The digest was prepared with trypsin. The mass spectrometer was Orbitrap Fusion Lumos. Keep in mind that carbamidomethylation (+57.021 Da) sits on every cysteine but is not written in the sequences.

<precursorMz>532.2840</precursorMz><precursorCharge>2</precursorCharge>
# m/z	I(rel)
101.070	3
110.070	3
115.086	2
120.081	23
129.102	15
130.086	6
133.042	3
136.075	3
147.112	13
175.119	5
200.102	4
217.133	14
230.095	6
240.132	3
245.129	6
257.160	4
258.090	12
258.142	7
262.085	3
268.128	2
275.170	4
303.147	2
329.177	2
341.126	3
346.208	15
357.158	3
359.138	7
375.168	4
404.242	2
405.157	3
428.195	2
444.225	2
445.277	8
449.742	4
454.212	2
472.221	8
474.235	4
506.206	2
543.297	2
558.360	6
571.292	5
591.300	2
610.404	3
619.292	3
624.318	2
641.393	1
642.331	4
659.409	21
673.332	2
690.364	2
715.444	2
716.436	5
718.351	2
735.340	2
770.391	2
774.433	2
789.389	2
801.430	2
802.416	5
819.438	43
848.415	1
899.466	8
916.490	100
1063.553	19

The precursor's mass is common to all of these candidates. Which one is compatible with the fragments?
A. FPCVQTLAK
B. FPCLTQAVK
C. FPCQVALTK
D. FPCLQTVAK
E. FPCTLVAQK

(E)
In terms of matched b and y ions, the counts are 6 for A, 8 for B, 6 for C, 6 for D and 14 for E.

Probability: 99%
Explained peaks: 147.112 -> y1+, 275.170 -> y2+, 346.208 -> y3+, 445.277 -> y4+, 558.360 -> y5+, 659.409 -> y6+, 819.438 -> y7+, 916.490 -> y8+, 245.129 -> b2+, 405.157 -> b3+, 506.206 -> b4+, 619.292 -> b5+, 718.351 -> b6+, 789.389 -> b7+, 129.102 -> y1-H2O+, 130.086 -> y1-NH3+, 257.160 -> y2-H2O+, 258.142 -> y2-NH3+, 329.177 -> y3-NH3+, 641.393 -> y6-H2O+, 801.430 -> y7-H2O+, 802.416 -> y7-NH3+, 899.466 -> y8-NH3+, 449.742 -> y8-H2O++, 217.133 -> a2+, 690.364 -> a6+, 1063.553 -> p+, 200.102 -> internal AQ, 230.095 -> internal PC-CO, 258.090 -> internal PC, 262.085 -> internal CT, 341.126 -> internal PCT-H2O, 357.158 -> internal CTL-H2O, 359.138 -> internal PCT, 375.168 -> internal CTL, 472.221 -> internal PCTL, 474.235 -> internal CTLV, 571.292 -> internal PCTLV, 642.331 -> internal PCTLVA, 101.070 -> imm. Q, 120.081 -> imm. F, 133.042 -> imm. C(cam)